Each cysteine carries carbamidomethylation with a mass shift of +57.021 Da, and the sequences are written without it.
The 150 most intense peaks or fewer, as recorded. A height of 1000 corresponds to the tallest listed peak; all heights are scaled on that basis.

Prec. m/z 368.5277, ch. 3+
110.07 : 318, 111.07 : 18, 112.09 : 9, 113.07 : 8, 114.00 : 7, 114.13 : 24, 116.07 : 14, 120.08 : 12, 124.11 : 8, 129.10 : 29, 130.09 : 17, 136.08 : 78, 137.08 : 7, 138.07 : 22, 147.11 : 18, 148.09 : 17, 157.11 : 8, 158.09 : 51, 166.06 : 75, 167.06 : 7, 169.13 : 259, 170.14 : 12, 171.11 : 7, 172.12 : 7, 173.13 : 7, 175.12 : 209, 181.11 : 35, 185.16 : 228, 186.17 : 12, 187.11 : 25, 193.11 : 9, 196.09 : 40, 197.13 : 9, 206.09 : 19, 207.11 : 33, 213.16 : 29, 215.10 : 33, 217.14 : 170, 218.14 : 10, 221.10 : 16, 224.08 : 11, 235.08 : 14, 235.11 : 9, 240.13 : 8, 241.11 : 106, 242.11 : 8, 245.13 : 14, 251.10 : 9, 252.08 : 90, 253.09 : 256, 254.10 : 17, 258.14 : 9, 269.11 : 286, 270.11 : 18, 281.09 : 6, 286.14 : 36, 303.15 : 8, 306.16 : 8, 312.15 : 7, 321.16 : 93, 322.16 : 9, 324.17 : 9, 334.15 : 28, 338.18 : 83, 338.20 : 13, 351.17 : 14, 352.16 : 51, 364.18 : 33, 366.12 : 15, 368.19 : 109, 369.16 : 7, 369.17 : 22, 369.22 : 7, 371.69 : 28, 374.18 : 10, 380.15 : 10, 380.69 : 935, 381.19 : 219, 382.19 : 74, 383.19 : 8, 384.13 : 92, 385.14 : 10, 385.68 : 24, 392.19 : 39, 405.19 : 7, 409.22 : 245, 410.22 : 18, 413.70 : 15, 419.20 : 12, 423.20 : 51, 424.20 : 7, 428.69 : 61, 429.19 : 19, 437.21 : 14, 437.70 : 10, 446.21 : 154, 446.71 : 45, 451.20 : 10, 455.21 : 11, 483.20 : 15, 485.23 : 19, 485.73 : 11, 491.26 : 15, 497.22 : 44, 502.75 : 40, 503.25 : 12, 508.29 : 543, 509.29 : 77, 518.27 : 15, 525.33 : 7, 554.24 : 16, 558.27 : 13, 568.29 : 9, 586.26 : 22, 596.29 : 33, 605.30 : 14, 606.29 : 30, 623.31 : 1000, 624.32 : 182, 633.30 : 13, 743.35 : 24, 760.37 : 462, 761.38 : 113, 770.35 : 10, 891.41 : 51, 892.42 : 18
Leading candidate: VLMHDVAYR, 99%
Chemical formula: C49H78N14O13S
Backbone bonds with an ion: 8 of 8
From protein: Interleukin-7 receptor subunit alpha (IL7R, P16871)
Taxon: Homo sapiens
Neutral mass: 1102.561 Da
Residues whose order the peaks leave open: none
Peak annotations: 110.07 is H immonium, 111.07 is H immonium isotope, 112.09 is R-NH3 immonium, 136.08 is Y immonium, 137.08 is Y immonium isotope, 157.11 is y1-H2O, 158.09 is y1-NH3, 171.11 is VA internal, 175.12 is y1, 185.16 is a2, 186.17 is a2 isotope, 187.11 is DV-CO internal, 207.11 is AY-CO internal, 213.16 is b2, 215.10 is DV internal, 217.14 is LM-CO internal, 218.14 is LM-CO internal isotope, 235.11 is AY internal, 241.11 is MH-CO internal, 242.11 is MH-CO internal isotope, 245.13 is LM internal, 253.09 is HD internal, 254.10 is HD internal isotope, 269.11 is MH internal, 270.11 is MH internal isotope, 286.14 is DVA internal, 321.16 is y2-NH3, 322.16 is y2-NH3 isotope, 338.18 is y2, 352.16 is HDV internal, 371.69 is y6-H2O++, 380.69 is y6++, 381.19 is y6++ isotope, 382.19 is LMH internal, 383.19 is LMH internal isotope, 384.13 is MHD internal, 385.14 is MHD internal isotope, 392.19 is y3-NH3, 409.22 is y3, 410.22 is y3 isotope, 423.20 is HDVA internal, 424.20 is HDVA internal isotope, 437.21 is y7-H2O++, 437.70 is y7-NH3++, 446.21 is y7++, 446.71 is y7++ isotope, 483.20 is MHDV internal, 491.26 is y4-NH3, 497.22 is LMHD internal, 502.75 is y8++, 503.25 is y8++ isotope, 508.29 is y4, 509.29 is y4 isotope, 568.29 is a5, 596.29 is b5, 605.30 is y5-H2O, 606.29 is y5-NH3, 623.31 is y5, 624.32 is y5 isotope, 743.35 is y6-NH3, 760.37 is y6, 761.38 is y6 isotope, 891.41 is y7, 892.42 is y7 isotope

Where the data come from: The specimen is from Homo sapiens. Recorded for this sample: clinical group: histologically normal; time: adult; material: CD8+ T cells; extract: basic reversed-phase peptide fractionation; method: basic reversed-phase fractionation, LTQ Orbitrap Elite; fraction: 15. Protein digestion was performed with trypsin. MS2 fragmentation method: HCD.